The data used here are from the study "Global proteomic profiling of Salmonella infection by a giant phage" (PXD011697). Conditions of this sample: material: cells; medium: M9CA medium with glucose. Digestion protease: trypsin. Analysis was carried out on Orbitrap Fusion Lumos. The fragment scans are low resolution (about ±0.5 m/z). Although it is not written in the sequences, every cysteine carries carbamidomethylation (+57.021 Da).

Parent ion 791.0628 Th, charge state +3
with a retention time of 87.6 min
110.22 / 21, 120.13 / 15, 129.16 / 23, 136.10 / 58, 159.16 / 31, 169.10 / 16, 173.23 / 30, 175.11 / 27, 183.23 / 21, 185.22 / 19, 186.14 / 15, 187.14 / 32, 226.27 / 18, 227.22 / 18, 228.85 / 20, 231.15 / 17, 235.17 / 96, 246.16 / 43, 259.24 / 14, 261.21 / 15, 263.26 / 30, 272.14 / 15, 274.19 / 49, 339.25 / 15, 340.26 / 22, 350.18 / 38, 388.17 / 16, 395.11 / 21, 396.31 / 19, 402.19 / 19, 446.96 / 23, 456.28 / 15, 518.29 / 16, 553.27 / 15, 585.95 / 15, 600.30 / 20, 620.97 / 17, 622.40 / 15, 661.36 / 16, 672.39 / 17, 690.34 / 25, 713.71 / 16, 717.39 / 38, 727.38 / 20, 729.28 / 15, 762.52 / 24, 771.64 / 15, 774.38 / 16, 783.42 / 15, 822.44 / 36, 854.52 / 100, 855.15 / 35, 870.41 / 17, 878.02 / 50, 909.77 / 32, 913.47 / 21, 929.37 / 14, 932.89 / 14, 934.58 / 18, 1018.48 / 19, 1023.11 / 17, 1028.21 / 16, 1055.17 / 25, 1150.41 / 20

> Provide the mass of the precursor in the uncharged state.
Neutral mass: 2370.167 Da; formula: (m/z − 1.00728) × 3.

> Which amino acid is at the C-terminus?
R = arginine.

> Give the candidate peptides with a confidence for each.
  YVSWQPSPLEHIEM[Oxidation]LEQLR (prob. 0.99)

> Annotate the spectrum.
H immonium = 110.22, Y immonium = 136.10, W immonium = 159.16, y_1 = 175.11, a_2 = 235.17, b_2 = 263.26, b_3 = 350.18, b_4-H2O = 518.29, y_12^2+ = 762.52, y_14^2+ = 854.52, y_7 = 934.58, y_17^2+ = 1055.17

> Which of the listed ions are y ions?
y1, y7, y12, y14 and y17.

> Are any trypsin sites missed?
None were missed.

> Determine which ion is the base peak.
m/z 854.52 is labelled y_14^2+, which refers to the last 14 residues (PSPLEHIEMLEQLR), charge 2+.